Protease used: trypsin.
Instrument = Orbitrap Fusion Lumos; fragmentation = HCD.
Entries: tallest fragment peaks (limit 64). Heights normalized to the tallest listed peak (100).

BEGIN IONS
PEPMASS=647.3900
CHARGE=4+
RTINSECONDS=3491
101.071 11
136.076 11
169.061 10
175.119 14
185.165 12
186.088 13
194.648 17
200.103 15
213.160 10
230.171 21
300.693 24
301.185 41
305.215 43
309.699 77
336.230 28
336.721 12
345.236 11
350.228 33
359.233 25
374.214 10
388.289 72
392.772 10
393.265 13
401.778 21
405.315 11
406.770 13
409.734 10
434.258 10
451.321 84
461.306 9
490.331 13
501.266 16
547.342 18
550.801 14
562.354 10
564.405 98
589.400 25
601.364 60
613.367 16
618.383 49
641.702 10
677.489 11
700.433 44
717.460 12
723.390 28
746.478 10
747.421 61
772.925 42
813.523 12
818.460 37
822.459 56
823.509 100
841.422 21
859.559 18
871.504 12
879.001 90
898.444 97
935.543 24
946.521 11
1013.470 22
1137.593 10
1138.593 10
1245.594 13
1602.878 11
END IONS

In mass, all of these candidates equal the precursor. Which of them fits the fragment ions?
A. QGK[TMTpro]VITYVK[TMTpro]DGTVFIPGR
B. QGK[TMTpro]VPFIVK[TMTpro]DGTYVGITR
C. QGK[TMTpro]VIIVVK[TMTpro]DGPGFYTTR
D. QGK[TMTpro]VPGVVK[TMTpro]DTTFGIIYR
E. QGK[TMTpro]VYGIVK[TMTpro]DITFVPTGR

The answer is QGK[TMTpro]VIIVVK[TMTpro]DGPGFYTTR, option C. Totals of matched b and y ions: 9 for A, 7 for B, 13 for C, 7 for D and 7 for E.

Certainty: 99%
Fragment ions:
m/z 101.07: a1
m/z 136.08: imm(Y)
m/z 169.06: b2-NH3
m/z 175.12: y1
m/z 185.17: int. VI-CO
m/z 186.09: b2
m/z 213.16: int. VI
m/z 300.69: b3-H2O++
m/z 301.19: b3-NH3++
m/z 305.22: cleaved tag
m/z 309.70: b3++
m/z 350.23: b4-H2O++
m/z 359.23: b4++
m/z 406.77: b5-H2O++
m/z 490.33: int. GK[TMTpro]
m/z 589.40: int. GK[TMTpro]V
m/z 601.36: b3-NH3
m/z 700.43: b4-NH3
m/z 717.46: b4
m/z 723.39: y10++
m/z 746.48: int. VVK[TMTpro]D
m/z 772.93: y11++
m/z 813.52: b5-NH3
m/z 822.46: y12++
m/z 841.42: y7
m/z 879.00: y13++
m/z 898.44: y8
m/z 935.54: y14++
m/z 1013.47: y9